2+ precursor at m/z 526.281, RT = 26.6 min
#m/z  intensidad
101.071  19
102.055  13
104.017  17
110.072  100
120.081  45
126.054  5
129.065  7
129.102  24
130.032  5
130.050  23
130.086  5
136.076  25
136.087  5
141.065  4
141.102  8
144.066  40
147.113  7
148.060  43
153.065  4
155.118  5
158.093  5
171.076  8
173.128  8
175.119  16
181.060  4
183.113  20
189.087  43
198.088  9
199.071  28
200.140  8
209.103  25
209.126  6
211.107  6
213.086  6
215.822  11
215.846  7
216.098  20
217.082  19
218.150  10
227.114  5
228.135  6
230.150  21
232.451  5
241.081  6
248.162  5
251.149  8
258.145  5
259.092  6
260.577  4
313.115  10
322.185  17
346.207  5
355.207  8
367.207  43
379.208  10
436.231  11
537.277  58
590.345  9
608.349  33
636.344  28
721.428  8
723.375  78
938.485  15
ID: ISQSVTGFGR, 99%
PTMs: none
Chemical formula: C45H74N14O15
Monoisotopic mass: 1050.5458 Da
Share of listed intensity explained: 28%
Backbone bonds with an ion: 6 of 9
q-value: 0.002
Protein's organism: Mus musculus
Observed mass: 1050.547 Da
Termini: one end was not made by the enzyme
Residues the ladder does not order: I1-Q3, F8-G9
Interpreted peaks: Imm-Q at 101.071 | Imm-F at 120.081 | y1-NH3 at 158.093 | a2 at 173.128 | y1 at 175.119 | b2-H2O at 183.113 | internal VTG at 258.145 | y3 at 379.208 | y4 at 436.231 | y5 at 537.277 | y6 at 636.344 | y7 at 723.375

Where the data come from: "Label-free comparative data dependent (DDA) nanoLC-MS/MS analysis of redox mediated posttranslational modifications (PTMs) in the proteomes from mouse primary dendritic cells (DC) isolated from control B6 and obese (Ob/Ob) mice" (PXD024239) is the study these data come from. Sample organism: Mus musculus. The study asks whether obesity and type 2 diabetes-like metabolic conditions increase glycation, glycoxidation and carbonylation of proteins in antigen presenting cells. Dendritic cells were isolated from leptin-deficient Ob/Ob mice and age-matched C57BL/6 controls in biological triplicates, and label-free bottom-up proteomics mapped redox-mediated post-translational modifications. Digested with trypsin. Mass spectrometer used: Q Exactive HF.